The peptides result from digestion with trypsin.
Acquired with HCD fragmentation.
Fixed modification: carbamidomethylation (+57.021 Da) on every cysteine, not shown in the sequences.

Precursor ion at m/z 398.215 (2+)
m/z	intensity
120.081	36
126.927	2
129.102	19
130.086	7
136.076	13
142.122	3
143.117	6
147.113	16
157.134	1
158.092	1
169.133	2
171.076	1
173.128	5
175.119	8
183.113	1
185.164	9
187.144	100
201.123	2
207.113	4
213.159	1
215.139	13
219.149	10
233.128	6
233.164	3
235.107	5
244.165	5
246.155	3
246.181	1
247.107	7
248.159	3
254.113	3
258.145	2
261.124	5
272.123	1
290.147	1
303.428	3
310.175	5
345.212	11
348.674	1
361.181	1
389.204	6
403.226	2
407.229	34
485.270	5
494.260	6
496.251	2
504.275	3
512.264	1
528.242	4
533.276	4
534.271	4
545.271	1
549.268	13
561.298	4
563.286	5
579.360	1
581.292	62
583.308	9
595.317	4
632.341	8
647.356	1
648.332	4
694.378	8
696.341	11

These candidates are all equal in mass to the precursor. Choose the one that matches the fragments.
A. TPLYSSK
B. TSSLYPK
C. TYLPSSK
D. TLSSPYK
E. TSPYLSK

Select D (TLSSPYK).

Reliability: 99%
Labelled peaks: 147.113 (y1) | 310.175 (y2) | 407.229 (y3) | 494.260 (y4) | 581.292 (y5) | 694.378 (y6) | 215.139 (b2) | 389.204 (b4) | 129.102 (y1-H2O) | 130.086 (y1-NH3) | 563.286 (y5-H2O) | 187.144 (a2) | 173.128 (int LS-CO) | 183.113 (int LS-H2O) | 201.123 (int LS) | 233.128 (int PY-CO) | 254.113 (int SSP-H2O) | 261.124 (int PY) | 272.123 (int SSP) | 136.076 (imm. Y)